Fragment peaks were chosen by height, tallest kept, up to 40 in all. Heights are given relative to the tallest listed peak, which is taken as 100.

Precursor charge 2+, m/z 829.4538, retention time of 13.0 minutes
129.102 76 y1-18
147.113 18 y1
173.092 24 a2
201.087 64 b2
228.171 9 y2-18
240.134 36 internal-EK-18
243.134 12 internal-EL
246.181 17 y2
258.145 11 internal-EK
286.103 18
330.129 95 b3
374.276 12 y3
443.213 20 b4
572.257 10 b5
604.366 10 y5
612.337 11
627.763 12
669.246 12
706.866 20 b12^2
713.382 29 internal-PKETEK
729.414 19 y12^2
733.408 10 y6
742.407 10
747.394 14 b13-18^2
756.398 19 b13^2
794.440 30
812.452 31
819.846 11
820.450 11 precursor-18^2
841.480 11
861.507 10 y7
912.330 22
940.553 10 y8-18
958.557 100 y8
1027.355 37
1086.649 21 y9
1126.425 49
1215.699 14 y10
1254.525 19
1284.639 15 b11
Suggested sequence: AEELEKPKETEKVK
Confidence: 99%
Elemental formula: C72H124N18O26; Source protein: Craniofacial development protein 1 (CFDP1, Q9UEE9); Protein positions: 151-164; Species: Homo sapiens; Precursor neutral mass: 1656.893 Da; Order not fixed by the main ion series: A1-E2, T10-E11

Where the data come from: Sample organism: Homo sapiens. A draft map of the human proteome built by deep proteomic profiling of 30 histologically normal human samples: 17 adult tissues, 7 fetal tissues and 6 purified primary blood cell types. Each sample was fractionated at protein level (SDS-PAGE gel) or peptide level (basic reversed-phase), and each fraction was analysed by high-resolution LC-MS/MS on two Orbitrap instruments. Recorded for this sample: clinical group: histologically normal; time: fetal; material: ovary; extract: basic reversed-phase peptide fractionation; method: basic reversed-phase fractionation, LTQ Orbitrap Elite; fraction: 04. The peptides come from proteins digested with trypsin. Precursor fragmentation: HCD.